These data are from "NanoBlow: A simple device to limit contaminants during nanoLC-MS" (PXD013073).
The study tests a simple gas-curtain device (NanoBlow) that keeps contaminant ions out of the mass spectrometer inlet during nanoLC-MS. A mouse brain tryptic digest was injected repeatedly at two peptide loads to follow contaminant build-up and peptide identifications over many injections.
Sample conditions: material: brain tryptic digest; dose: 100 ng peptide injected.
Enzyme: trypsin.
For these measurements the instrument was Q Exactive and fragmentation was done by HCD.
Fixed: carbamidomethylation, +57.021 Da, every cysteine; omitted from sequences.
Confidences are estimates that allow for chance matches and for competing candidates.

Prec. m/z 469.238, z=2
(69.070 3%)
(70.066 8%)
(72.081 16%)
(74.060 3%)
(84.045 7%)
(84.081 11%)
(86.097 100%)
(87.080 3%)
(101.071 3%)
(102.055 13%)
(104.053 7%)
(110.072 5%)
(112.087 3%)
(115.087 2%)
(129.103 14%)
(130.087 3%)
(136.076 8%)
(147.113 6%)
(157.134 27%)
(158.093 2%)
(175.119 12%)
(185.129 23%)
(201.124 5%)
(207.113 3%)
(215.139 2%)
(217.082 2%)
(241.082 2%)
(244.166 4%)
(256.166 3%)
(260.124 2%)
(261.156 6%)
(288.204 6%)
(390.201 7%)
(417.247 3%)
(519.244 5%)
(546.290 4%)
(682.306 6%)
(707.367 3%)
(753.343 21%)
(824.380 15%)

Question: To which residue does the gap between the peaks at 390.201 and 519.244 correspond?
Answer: That is a gap of 129.043, so it matches glutamate (E) (residue mass 129.043).

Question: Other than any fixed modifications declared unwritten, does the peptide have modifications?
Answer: No, none to report.

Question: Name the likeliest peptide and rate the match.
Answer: IAAYEEGGK
How sure: high, 99%

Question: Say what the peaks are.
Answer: E-H2O immonium 84.045, K-NH3 immonium 84.081, L/I immonium 86.097, E immonium 102.055, y1-H2O+ 129.103, y1-NH3+ 130.087, Y immonium 136.076, y1+ 147.113, a2+ 157.134, b2+ 185.129, b3+ 256.166, y5++ 260.124, y3+ 261.156, y4+ 390.201, y5+ 519.244, y6+ 682.306, y7+ 753.343, y8+ 824.380

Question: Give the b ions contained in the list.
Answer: b2 and b3.